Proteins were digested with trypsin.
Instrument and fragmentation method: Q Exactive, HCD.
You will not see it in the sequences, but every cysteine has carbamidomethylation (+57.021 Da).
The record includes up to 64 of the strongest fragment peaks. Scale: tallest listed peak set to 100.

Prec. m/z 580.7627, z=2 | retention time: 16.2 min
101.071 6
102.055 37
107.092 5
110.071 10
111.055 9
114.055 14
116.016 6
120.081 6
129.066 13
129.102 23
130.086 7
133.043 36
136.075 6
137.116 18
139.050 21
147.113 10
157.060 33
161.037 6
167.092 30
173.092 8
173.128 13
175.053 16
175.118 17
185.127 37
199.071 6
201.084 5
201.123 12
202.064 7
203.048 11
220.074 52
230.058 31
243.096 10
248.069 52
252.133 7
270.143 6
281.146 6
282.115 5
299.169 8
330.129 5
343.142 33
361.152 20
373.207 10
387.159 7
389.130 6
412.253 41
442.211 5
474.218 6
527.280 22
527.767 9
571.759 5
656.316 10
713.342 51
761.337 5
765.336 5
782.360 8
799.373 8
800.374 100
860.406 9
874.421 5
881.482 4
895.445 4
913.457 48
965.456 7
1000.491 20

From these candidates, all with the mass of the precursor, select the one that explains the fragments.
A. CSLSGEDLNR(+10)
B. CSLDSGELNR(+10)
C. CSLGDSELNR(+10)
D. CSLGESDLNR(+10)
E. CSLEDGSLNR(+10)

It's A: CSLSGEDLNR(+10).

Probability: 0.90
Peak identities: y1 (185.127), y2 (299.169), y3 (412.253), y4 (527.280), y5 (656.316), y6 (713.342), y7 (800.374), y8 (913.457), y9 (1000.491), b2 (248.069), b3 (361.152), y7-H2O (782.360), y8-H2O (895.445), b2-H2O (230.058), b3-H2O (343.142), a1 (133.043), a2 (220.074), parent-H2O++ (571.759), int. SL-CO (173.128), int. SL (201.123), int. SGED (389.130), immonium E (102.055)